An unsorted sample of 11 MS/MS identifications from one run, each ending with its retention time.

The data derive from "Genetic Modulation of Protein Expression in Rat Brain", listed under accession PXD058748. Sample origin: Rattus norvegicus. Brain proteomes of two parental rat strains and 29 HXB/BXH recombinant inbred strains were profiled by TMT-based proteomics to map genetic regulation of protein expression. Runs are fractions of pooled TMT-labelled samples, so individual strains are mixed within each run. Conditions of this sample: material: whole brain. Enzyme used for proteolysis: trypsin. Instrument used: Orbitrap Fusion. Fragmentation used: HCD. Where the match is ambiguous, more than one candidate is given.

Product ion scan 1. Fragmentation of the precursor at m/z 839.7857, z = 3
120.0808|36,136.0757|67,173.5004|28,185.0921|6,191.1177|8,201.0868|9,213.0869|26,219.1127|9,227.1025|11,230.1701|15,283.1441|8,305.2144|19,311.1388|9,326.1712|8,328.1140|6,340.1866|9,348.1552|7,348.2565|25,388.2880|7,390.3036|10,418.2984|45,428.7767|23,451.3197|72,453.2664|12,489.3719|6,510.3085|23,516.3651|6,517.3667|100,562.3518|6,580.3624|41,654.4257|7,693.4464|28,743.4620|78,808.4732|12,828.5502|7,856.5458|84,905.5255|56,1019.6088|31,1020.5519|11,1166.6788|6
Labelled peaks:
451.3197	y1+ +K[TMTpro]
580.3624	y2+ +E
693.4464	y3+ +L
808.4732	y4+ +D
905.5255	y5+ +P
453.2664	y5++
1020.5519	y6+ +D
418.2984	b1+ +[TMTpro]-L
517.3667	b2+ +V
743.4620	b4+ +PE
856.5458	b5+ +I
1019.6088	b6+ +Y
1166.6788	b7+ +F
562.3518	y2-H2O+
390.3036	a1+
489.3719	a2+
828.5502	a5+
185.0921	int(DP-CO)
191.1177	int(FA-CO)
201.0868	int(AE)
213.0869	int(DP)
219.1127	int(FA)
227.1025	int(PE)
283.1441	int(YF-CO)
311.1388	int(YF)
326.1712	int(VPE)
328.1140	int(DPD)
340.1866	int(PEI)
348.1552	int(FAE)
120.0808	imm. F
136.0757	imm. Y
305.2144	cleaved tag
Assignment: [TMTpro]-LVPEIYFAEMDPDLEK[TMTpro]
Probability correct: 99%
RT: 97.5 min

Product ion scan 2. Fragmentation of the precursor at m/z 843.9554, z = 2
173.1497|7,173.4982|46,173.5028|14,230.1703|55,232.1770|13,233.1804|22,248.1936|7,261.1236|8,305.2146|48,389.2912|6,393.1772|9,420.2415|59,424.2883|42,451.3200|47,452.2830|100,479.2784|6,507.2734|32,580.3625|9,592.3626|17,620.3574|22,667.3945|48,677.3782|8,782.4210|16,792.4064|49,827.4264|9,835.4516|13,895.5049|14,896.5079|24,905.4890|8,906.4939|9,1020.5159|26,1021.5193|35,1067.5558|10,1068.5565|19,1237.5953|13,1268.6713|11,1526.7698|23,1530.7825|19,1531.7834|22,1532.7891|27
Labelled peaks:
451.3200	y1+ +K[TMTpro]
580.3625	y2+ +E
667.3945	y3+ +S
782.4210	y4+ +D
895.5049	y5+ +I
1067.5558	y7+ +GD
420.2415	b1+ +[TMTpro]-D
507.2734	b2+ +S
620.3574	b3+ +I
677.3782	b4+ +G
792.4064	b5+ +D
905.4890	b6+ +I
1020.5159	b7+ +D
479.2784	a2+
592.3626	a3+
305.2146	cleaved tag
906.4939	b6+ 13C
Assignment: [TMTpro]-DSIGDIDSEK[TMTpro]
Probability correct: 99%
RT: 42.5 min

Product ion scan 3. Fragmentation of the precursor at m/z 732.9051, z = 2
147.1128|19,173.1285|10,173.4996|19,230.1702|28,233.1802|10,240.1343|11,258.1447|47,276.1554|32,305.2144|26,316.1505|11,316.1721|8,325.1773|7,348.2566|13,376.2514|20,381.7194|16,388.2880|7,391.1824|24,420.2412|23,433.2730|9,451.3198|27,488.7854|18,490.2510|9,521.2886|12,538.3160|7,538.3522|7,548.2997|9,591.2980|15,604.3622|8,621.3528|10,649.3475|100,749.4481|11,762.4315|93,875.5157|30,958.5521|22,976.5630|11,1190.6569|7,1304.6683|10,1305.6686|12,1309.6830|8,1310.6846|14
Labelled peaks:
451.3198	y1+ +K[TMTpro]
433.2730	b1+ +[TMTpro]-Q
548.2997	b2+ +D
649.3475	b3+ +T
621.3528	a3+
305.2144	cleaved tag
Assignment: [TMTpro]-QDTSFMK[TMTpro]
Probability correct: 95%
RT: 39.4 min

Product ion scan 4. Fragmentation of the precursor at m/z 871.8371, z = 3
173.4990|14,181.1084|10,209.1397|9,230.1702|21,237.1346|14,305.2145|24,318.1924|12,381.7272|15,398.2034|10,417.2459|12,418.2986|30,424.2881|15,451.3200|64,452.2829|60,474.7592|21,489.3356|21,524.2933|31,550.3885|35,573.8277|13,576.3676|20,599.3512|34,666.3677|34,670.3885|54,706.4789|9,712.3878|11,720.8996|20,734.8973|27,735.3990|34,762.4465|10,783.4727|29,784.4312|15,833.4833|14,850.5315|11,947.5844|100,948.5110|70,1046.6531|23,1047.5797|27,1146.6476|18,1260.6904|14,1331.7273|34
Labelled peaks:
451.3200	y1+ +K[TMTpro]
550.3885	y2+ +V
706.4789	y4+ +GV
850.5315	y6+ +GS
947.5844	y7+ +P
1046.6531	y8+ +V
418.2986	b1+ +[TMTpro]-I
489.3356	b2+ +A
576.3676	b3+ +S
762.4465	b4+ +W
833.4833	b5+ +A
948.5110	b6+ +D
1047.5797	b7+ +V
1146.6476	b8+ +V
1260.6904	b9+ +N
1331.7273	b10+ +A
734.8973	b11++ +H
784.4312	b12++ +V
209.1397	int(HV-CO)
237.1346	int(HV)
398.2034	int(PGSGV)
305.2145	cleaved tag
735.3990	b11++ 13C
Assignment: [TMTpro]-IASWADVVNAHVVPGSGVVK[TMTpro]
Probability correct: 99%
RT: 91.9 min

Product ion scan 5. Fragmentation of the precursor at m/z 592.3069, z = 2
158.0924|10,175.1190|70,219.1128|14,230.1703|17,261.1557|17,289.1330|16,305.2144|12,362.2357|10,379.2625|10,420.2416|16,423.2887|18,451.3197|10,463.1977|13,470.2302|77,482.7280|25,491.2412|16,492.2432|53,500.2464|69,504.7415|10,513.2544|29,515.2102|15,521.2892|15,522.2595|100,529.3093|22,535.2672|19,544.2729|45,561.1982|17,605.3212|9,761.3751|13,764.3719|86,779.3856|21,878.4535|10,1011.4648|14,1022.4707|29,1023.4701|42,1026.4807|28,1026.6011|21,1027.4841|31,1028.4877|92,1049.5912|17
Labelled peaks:
175.1190	y1+ +R
764.3719	y7+
420.2416	b1+ +[TMTpro]-D
605.3212	b3+ +AN
779.3856	b5+ +SS
878.4535	b6+ +V
158.0924	y1-NH3+
289.1330	y2-NH3+
761.3751	b5-H2O+
305.2144	cleaved tag
Assignment: [TMTpro]-DANSSVMR
Probability correct: 99%
RT: 15.0 min

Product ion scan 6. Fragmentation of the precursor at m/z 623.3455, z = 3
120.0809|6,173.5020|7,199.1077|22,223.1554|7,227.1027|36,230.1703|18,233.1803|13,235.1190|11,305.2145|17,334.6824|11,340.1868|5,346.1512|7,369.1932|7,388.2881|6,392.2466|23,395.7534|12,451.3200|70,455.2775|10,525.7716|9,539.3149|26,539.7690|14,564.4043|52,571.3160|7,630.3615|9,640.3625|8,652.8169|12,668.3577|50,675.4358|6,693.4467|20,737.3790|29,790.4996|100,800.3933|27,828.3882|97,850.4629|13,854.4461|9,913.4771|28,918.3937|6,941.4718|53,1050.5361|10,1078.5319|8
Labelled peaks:
451.3200	y1+ +K[TMTpro]
564.4043	y2+ +I
693.4467	y3+ +E
790.4996	y4+ +P
395.7534	y4++
392.2466	b1+ +[TMTpro]-S
539.3149	b2+ +F
668.3577	b3+ +E
828.3882	b4+ +C[Carbamidomethyl]
941.4718	b5+ +L
1078.5319	b6+ +H
539.7690	b6++
652.8169	b8++ +PE
675.4358	y3-H2O+
455.2775	y5-H2O++
640.3625	a3+
800.3933	a4+
913.4771	a5+
1050.5361	a6+
199.1077	int(PE-CO)
227.1027	int(PE)
235.1190	int(HP)
340.1868	int(PEI)
120.0809	imm. F
305.2145	cleaved tag
Assignment: [TMTpro]-SFEC[Carbamidomethyl]LHPEIK[TMTpro]
Probability correct: 99%
RT: 54.8 min

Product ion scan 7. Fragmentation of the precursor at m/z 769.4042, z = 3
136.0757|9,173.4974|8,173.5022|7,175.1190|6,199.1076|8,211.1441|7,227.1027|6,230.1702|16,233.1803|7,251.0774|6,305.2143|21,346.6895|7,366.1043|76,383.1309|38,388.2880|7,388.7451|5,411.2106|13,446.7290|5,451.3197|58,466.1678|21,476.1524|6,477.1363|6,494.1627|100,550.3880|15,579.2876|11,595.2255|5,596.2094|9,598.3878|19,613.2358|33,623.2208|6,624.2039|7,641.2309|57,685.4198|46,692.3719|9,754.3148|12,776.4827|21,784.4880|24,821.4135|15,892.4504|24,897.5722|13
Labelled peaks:
451.3197	y1+ +K[TMTpro]
550.3880	y2+ +V
776.4827	y4+ +PE
388.7451	y4++
579.2876	b2+ +[TMTpro]-C[Carbamidomethyl]N
692.3719	b3+ +L
821.4135	b4+ +E
892.4504	b5+ +A
136.0757	imm. Y
305.2143	cleaved tag
Assignment: [TMTpro]-C[Carbamidomethyl]NLEALTC[Carbamidomethyl]TYPEVK[TMTpro]
Probability correct: 99%
RT: 75.6 min

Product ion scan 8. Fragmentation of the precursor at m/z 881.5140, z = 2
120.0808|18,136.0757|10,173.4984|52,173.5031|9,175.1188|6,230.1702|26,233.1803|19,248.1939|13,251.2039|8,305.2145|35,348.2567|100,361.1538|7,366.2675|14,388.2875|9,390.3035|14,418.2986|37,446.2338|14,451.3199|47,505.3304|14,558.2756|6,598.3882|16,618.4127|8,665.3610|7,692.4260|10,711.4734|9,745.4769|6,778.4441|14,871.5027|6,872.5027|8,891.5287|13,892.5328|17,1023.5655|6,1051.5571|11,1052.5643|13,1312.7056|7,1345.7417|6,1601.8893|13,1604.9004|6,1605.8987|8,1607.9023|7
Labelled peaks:
451.3199	y1+ +K[TMTpro]
598.3882	y2+ +F
711.4734	y3+ +I
871.5027	y4+ +C[Carbamidomethyl]
418.2986	b1+ +[TMTpro]-I
505.3304	b2+ +S
665.3610	b3+ +C[Carbamidomethyl]
778.4441	b4+ +L
891.5287	b5+ +L
1051.5571	b6+ +C[Carbamidomethyl]
390.3035	a1+
1023.5655	a6+
872.5027	precursor-H2O++
361.1538	int(SC[Carbamidomethyl]L)
120.0808	imm. F
305.2145	cleaved tag
1052.5643	b6+ 13C
Assignment: [TMTpro]-ISC[Carbamidomethyl]LLC[Carbamidomethyl]IFK[TMTpro]
Probability correct: 99%
RT: 99.0 min

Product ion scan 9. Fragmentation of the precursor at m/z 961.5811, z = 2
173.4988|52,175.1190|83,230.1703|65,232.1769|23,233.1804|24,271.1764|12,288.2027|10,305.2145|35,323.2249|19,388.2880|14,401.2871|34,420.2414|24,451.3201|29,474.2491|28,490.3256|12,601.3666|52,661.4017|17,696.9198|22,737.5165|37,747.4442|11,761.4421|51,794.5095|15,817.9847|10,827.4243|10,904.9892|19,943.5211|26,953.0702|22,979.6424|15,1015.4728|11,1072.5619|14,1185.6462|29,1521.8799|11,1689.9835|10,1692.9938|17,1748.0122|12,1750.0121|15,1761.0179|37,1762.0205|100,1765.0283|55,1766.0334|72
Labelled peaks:
175.1190	y1+ +R
288.2027	y2+ +L
401.2871	y3+ +L
601.3666	y5+ +AE
943.5211	y8+ +VNE
1072.5619	y9+ +E
1185.6462	y10+ +L
737.5165	b1+ +[TMTpro]-K[TMTpro]
979.6424	b3+ +LE
661.4017	b6++ +VNE
696.9198	b7++ +A
1521.8799	b8+ +E
761.4421	b8++
817.9847	b9++ +L
271.1764	y2-NH3+
827.4243	y7-NH3+
953.0702	precursor-NH3++
305.2145	cleaved tag
Assignment: [TMTpro]-K[TMTpro]LEVNEAELLR
Probability correct: 99%
RT: 64.9 min

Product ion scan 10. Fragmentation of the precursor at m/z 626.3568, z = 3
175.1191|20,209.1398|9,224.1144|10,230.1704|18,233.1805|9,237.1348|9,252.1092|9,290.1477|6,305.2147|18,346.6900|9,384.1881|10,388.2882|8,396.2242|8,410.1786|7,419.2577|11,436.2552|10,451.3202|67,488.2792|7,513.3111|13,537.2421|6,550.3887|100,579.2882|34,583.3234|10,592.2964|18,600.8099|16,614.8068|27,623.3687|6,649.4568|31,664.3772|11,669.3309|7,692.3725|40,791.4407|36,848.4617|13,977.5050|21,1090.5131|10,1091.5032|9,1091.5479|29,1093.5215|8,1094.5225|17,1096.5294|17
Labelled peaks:
451.3202	y1+ +K[TMTpro]
550.3887	y2+ +V
649.4568	y3+ +V
419.2577	b1+ +[TMTpro]-N
579.2882	b2+ +C[Carbamidomethyl]
692.3725	b3+ +L
791.4407	b4+ +V
848.4617	b5+ +G
977.5050	b6+ +E
1091.5479	b7+ +N
614.8068	b8++ +H
664.3772	a3+
209.1398	int(HV-CO)
224.1144	int(NH-CO)
237.1348	int(HV)
252.1092	int(NH)
305.2147	cleaved tag
Assignment: [TMTpro]-NC[Carbamidomethyl]LVGENHVVK[TMTpro]
Probability correct: 99%
RT: 34.5 min

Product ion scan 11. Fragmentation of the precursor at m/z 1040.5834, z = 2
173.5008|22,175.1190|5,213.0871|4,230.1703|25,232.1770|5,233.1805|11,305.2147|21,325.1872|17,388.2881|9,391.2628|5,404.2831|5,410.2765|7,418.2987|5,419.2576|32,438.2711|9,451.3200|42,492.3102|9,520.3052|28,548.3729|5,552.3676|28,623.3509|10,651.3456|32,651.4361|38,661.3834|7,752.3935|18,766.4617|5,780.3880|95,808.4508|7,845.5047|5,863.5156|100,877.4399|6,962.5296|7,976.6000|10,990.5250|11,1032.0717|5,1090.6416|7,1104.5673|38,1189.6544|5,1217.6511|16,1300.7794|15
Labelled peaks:
451.3200	y1+ +K[TMTpro]
552.3676	y2+ +T
651.4361	y3+ +V
766.4617	y4+ +D
863.5156	y5+ +P
976.6000	y6+ +I
1090.6416	y7+ +N
1300.7794	y9+ +PL
419.2576	b1+ +[TMTpro]-N
520.3052	b2+ +T
651.3456	b3+ +M
780.3880	b4+ +E
877.4399	b5+ +P
990.5250	b6+ +L
1104.5673	b7+ +N
1217.6511	b8+ +I
845.5047	y5-H2O+
391.2628	a1+
492.3102	a2+
623.3509	a3+
752.3935	a4+
962.5296	a6+
1189.6544	a8+
1032.0717	precursor-NH3++
213.0871	int(PD)
325.1872	int(PLN)
438.2711	int(PLNI)
305.2147	cleaved tag
Assignment: [TMTpro]-NTMEPLNIPDVTK[TMTpro]
Probability correct: 99%
RT: 80.3 min